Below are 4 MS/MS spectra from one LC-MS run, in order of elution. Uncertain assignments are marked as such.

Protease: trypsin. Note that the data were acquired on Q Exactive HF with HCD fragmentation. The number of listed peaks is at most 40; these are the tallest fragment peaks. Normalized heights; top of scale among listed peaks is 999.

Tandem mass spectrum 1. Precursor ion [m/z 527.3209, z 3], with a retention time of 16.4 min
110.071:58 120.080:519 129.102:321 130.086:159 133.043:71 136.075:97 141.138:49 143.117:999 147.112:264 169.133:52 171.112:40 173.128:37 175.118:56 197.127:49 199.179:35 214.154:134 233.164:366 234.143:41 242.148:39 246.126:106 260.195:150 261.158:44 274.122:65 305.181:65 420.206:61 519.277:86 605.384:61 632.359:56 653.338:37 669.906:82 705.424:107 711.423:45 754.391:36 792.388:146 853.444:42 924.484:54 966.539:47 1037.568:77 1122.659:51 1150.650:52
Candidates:
* (cam)-IAEVRPQVSGIILK (40%)
Precursor neutral mass: 1578.941 Da
Peaks accounted for:
- 147.11: y1 +K
- 260.20: y2 +L
- 605.38: y11²⁺
- 669.91: y12²⁺ +E
- 705.42: y13²⁺ +A
- 171.11: b1 +(cam)-I
- 242.15: b2 +A
- 1037.57: b9
- 129.10: y1-H2O
- 130.09: y1-NH3
- 143.12: a1
- 214.15: a2

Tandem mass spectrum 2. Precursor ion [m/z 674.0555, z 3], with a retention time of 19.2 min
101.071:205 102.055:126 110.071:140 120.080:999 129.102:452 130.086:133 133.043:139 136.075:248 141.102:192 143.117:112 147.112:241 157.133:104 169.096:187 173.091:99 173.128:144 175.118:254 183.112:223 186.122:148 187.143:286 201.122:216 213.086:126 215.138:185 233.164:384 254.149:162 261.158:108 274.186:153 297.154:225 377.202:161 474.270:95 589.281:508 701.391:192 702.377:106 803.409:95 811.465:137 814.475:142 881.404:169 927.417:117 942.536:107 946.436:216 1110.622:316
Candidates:
* (cam)-KVVADIAGVPAQINIAEVR (30%)
Precursor neutral mass: 2019.145 Da
Peaks accounted for:
- 175.12: y1 +R
- 274.19: y2 +V
- 474.27: y4 +AE
- 701.39: y6 +NI
- 814.48: y7 +I
- 942.54: y8 +Q
- 1110.62: y10 +PA
- 186.12: b1 +(cam)-K
- 811.47: b8
- 101.07: Q immonium
- 102.06: E immonium

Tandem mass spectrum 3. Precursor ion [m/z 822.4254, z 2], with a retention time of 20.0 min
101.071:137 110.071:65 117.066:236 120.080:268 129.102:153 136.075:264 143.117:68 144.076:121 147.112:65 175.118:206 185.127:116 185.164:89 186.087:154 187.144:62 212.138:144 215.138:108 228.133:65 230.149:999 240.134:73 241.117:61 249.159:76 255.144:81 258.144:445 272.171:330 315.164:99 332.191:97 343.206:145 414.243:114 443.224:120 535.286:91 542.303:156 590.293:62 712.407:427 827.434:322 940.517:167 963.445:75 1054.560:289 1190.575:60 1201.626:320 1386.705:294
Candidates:
* (cam)-SLGQFNLDGIQAAPR (65%)
Precursor neutral mass: 1642.836 Da
Peaks accounted for:
- 175.12: y1 +R
- 272.17: y2 +P
- 343.21: y3 +A
- 414.24: y4 +A
- 542.30: y5 +Q
- 712.41: y7 +GI
- 827.43: y8 +D
- 940.52: y9 +L
- 1054.56: y10 +N
- 1201.63: y11 +F
- 1386.71: y13 +GQ
- 258.14: b2 +(cam)-SL
- 315.16: b3 +G
- 443.22: b4 +Q
- 590.29: b5 +F
- 255.14: y2-NH3
- 240.13: b2-H2O
- 117.07: a1
- 230.15: a2
- 186.09: int GQ
- 228.13: int NL
- 101.07: Q immonium
- 120.08: F immonium

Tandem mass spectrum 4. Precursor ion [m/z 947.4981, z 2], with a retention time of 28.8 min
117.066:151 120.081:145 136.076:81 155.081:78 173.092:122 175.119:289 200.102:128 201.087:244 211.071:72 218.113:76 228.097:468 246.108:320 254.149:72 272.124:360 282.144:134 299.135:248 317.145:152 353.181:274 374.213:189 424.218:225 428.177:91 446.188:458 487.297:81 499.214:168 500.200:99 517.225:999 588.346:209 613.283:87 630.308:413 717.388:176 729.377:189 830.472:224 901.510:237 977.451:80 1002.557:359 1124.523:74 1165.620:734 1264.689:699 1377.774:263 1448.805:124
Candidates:
* (cam)-STAEAIVYTALETLAQR (65%)
Precursor neutral mass: 1892.982 Da
Peaks accounted for:
- 175.12: y1 +R
- 374.21: y3 +AQ
- 487.30: y4 +L
- 588.35: y5 +T
- 717.39: y6 +E
- 830.47: y7 +L
- 901.51: y8 +A
- 1002.56: y9 +T
- 1165.62: y10 +Y
- 1264.69: y11 +V
- 1377.77: y12 +I
- 1448.81: y13 +A
- 246.11: b2 +(cam)-ST
- 317.15: b3 +A
- 446.19: b4 +E
- 517.23: b5 +A
- 630.31: b6 +I
- 729.38: b7 +V
- 228.10: b2-H2O
- 299.14: b3-H2O
- 428.18: b4-H2O
- 499.21: b5-H2O
- 117.07: a1
- 218.11: a2
- 155.08: int TA-H2O
- 173.09: int TA
- 200.10: int AQ
- 201.09: int AE
- 272.12: int AEA
- 136.08: Y immonium